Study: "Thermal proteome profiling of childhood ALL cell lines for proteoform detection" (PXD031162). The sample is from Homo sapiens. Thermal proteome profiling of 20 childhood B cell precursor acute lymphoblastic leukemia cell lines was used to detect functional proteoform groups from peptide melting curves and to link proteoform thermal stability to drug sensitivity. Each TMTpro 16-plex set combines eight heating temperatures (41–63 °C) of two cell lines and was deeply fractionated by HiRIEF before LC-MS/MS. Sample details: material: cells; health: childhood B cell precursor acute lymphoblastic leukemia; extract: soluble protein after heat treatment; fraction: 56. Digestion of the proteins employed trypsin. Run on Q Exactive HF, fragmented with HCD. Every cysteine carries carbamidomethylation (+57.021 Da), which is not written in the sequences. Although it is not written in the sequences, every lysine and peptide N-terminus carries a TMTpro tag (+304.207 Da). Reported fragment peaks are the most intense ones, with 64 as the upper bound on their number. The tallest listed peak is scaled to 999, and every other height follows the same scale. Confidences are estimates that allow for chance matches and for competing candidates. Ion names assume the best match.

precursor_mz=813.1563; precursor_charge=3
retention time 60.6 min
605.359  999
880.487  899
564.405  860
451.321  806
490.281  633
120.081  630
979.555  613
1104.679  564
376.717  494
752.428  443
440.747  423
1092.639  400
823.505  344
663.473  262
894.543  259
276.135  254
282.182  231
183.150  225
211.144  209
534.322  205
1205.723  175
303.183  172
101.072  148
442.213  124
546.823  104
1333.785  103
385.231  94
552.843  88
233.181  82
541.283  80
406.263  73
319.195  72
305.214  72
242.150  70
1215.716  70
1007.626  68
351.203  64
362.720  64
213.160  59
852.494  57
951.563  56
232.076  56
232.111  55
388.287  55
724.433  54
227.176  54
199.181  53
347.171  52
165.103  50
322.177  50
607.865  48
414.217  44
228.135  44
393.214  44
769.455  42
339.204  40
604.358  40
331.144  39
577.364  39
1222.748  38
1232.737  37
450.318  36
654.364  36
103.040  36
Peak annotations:
imm(Q): 101.07
imm(F): 120.08
internal PL-CO: 183.15
internal LL-CO: 199.18
internal PL: 211.14
internal VL: 213.16
internal LL: 227.18
internal QV: 228.14
internal AC: 232.08
internal LQ: 242.15
internal FQ: 276.14
internal PLA: 282.18
cleaved tag: 305.21
internal ACV: 331.14
internal LQP: 339.20
internal QAF: 347.17
b1: 406.26
internal PLAC: 442.21
y1: 451.32
b2: 534.32
internal PLACV: 541.28
y7++: 552.84
y2: 564.41
a3: 577.36
b3: 605.36
internal PLACVL: 654.36
y3: 663.47
a4: 724.43
b4: 752.43
y4: 823.51
a5: 852.49
b5: 880.49
y5: 894.54
a6: 951.56
b6: 979.56
y6: 1007.63
b7: 1092.64
y7: 1104.68
b8: 1205.72
y8-NH3: 1215.72
y8: 1232.74
b9: 1333.79
ID: TQAFQVLLQPLACVLK [99%]
Mods: only the fixed ones | Precursor error: +1.9 ppm | Matched intensity: 78% | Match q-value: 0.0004 | Source protein: Integrator complex assembly factor BRAT1 (BRAT1, Q6PJG6) | Location: 314-329 | Species: Homo sapiens